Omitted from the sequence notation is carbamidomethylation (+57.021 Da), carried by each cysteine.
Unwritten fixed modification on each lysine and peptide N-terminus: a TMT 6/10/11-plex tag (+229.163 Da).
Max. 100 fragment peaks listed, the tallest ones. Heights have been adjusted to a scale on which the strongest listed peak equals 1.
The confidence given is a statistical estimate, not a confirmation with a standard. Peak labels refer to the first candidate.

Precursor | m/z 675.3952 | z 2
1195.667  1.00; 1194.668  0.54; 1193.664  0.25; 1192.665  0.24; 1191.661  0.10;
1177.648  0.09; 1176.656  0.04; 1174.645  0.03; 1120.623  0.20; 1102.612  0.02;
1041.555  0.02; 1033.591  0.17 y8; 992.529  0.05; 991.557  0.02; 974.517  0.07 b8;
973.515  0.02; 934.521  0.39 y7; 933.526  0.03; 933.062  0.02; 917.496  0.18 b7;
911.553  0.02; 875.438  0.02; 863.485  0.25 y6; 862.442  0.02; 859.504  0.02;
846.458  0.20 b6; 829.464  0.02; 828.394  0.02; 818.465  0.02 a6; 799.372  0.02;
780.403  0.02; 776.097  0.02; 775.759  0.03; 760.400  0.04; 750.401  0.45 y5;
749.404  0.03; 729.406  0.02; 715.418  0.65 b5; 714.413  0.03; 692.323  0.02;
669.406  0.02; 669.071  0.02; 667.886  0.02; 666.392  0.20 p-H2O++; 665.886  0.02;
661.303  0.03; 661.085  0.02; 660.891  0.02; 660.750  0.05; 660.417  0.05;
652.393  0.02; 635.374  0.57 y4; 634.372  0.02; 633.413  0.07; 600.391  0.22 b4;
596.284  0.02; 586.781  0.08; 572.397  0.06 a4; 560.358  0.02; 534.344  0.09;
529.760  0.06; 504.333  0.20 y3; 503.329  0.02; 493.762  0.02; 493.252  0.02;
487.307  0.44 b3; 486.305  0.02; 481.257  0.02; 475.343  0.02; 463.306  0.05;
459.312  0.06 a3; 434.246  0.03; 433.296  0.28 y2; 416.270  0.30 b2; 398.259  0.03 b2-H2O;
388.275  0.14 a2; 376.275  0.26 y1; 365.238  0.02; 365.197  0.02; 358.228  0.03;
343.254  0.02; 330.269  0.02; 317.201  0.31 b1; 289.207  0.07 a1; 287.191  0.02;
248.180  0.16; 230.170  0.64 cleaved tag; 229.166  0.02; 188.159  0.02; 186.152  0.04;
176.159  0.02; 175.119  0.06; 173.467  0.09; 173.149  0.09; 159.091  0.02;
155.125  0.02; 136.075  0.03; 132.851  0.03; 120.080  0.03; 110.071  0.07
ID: SVAIN(deam)MAGK
Match confidence: 99%
Molecular formula: C53[13C]8H106N12[15N]2O17S
Precursor error: -2.3 ppm
Intensity explained: 57%
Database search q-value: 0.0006
Protein: aldehyde dehydrogenase (NAD(+)) (CTHT_0006570, G0RYG1)
Position in protein: 580-588

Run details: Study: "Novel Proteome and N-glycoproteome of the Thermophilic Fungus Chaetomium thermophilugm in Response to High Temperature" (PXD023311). Sample origin: Thermochaetoides thermophila. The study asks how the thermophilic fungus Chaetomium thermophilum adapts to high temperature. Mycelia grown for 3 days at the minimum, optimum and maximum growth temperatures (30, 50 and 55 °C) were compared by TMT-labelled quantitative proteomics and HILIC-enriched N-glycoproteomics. Conditions of this sample: strain: CGMCC 3.17990; material: mycelium; medium: CCM medium; time: 3 days growth; temperature: 30, 50 and 55 °C mixed in one TMT set; fraction: 8. The sample was digested using trypsin. MS/MS on Q Exactive Plus, fragmentation by HCD.